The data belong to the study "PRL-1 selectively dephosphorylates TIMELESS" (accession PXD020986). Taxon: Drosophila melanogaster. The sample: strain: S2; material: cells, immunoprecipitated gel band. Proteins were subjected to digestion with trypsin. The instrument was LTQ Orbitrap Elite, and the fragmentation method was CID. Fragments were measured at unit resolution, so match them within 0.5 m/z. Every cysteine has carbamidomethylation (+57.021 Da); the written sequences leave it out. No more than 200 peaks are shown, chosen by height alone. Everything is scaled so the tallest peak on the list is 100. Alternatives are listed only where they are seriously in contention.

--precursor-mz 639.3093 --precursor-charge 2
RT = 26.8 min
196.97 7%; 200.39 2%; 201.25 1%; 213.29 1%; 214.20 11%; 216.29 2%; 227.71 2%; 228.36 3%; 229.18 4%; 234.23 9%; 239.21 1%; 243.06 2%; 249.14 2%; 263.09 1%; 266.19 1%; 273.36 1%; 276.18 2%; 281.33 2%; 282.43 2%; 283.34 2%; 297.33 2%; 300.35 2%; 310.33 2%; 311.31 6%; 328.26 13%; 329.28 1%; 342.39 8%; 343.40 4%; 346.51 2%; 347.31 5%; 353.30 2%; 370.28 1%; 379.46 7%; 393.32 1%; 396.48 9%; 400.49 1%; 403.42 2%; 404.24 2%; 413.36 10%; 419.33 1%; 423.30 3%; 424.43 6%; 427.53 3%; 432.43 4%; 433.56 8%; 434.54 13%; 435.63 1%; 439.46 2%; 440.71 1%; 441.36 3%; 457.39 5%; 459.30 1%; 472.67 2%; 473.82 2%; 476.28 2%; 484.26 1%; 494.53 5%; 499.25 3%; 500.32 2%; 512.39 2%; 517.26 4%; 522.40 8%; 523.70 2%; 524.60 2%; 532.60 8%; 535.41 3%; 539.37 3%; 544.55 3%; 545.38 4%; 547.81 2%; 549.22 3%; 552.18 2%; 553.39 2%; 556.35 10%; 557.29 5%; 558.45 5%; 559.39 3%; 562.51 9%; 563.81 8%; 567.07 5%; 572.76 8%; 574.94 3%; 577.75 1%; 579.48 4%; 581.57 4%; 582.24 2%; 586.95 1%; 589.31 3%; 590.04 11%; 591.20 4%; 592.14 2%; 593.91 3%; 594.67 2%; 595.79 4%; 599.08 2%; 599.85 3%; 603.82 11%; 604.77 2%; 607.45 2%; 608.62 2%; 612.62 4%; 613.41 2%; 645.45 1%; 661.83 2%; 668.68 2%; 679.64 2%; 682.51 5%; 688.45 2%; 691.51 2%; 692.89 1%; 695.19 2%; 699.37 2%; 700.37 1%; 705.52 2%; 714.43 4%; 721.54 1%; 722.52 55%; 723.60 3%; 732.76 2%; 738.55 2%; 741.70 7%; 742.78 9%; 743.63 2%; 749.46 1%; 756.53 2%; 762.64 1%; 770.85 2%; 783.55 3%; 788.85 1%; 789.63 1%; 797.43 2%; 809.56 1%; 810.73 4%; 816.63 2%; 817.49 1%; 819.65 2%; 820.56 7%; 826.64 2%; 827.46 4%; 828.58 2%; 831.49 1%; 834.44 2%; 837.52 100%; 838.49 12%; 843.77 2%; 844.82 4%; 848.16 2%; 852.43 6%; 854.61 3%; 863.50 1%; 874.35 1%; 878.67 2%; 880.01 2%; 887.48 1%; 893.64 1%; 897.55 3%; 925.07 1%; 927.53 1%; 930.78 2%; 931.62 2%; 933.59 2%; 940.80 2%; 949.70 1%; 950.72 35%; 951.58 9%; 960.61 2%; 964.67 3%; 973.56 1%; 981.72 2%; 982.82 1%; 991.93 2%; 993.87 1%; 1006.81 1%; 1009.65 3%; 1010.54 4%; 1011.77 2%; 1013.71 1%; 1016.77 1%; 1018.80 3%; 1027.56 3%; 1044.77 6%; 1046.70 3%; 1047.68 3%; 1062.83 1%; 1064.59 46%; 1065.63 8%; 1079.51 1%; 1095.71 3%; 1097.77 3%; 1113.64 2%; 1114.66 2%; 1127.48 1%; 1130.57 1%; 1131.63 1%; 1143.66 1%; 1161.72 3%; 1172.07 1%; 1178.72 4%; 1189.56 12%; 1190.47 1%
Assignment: VNNLDCQSLSK
Match confidence: near certain
Mods: only the fixed ones | Elemental formula: C51H88N16O20S | Backbone bonds with an ion: 9 of 10 | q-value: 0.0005 | Species: Drosophila melanogaster | Neutral mass: 1276.604 Da
Ions assigned:
214.20 b2
234.23 y2
310.33 b3-18
311.31 b3-17
328.26 b3
347.31 y3
413.36 a4
423.30 b4-18
434.54 y4
435.63 y4 isotope
441.36 b4
539.37 b5-17
545.38 y5-17
556.35 b5
557.29 b5 isotope
562.51 y5
590.04 y10^2+
699.37 b6-17
722.52 y6
723.60 y6 isotope
827.46 b7-17
828.58 b7-17 isotope
837.52 y7
838.49 y7 isotope
950.72 y8
951.58 y8 isotope
1027.56 b9-17
1046.70 y9-18
1064.59 y9
1065.63 y9 isotope
1178.72 y10